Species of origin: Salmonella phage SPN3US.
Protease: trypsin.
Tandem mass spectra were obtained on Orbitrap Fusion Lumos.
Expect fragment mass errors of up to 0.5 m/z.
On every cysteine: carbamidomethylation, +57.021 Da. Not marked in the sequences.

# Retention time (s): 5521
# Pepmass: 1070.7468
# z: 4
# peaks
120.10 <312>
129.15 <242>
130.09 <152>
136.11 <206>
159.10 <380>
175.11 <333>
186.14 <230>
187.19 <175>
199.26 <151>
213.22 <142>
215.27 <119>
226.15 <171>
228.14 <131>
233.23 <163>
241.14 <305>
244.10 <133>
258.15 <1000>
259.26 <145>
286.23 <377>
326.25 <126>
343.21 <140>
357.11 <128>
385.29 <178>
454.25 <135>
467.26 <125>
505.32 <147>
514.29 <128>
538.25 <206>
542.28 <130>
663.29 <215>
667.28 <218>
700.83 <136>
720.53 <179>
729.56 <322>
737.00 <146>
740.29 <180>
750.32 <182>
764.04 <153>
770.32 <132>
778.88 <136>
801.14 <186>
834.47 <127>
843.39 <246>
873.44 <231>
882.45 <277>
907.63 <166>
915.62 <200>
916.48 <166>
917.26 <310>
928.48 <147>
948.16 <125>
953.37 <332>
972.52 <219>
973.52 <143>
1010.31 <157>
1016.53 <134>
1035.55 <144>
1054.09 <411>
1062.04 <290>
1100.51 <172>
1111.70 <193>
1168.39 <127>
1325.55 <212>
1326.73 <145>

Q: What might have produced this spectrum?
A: WVGAQYTTHNPSDVEFLLDYNGGDKFPQFASQEAYER, confident, 99%

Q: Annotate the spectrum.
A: 120.10: immonium F, 136.11: immonium Y, 159.10: immonium W, 175.11: y1+, 258.15: a2+, 286.23: b2+, 343.21: b3+, 467.26: y3+, 538.25: y4+, 542.28: b5+, 667.28: y5+, 729.56: b13++, 737.00: y12++, 778.88: b14++, 801.14: y13++, 843.39: b15++, 882.45: y7+, 915.62: y16++, 917.26: b16++, 953.37: y8+, 972.52: y17++, 1016.53: a9+, 1054.09: y18++, 1100.51: y9+, 1111.70: y19++, 1168.39: y20++, 1325.55: y11+, 1326.73: y11+ 13C

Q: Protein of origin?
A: Uncharacterized protein (SPN3US_0013, G5DEA6), residues 113 to 149.

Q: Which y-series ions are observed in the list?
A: y1, y3, y4, y5, y7, y8, y9, y11, y12, y13, y16, y17, y18, y19 and y20.

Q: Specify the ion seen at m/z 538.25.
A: The identity of the m/z 538.25 peak is y4+: the last 4 residues (AYER), charge 1+.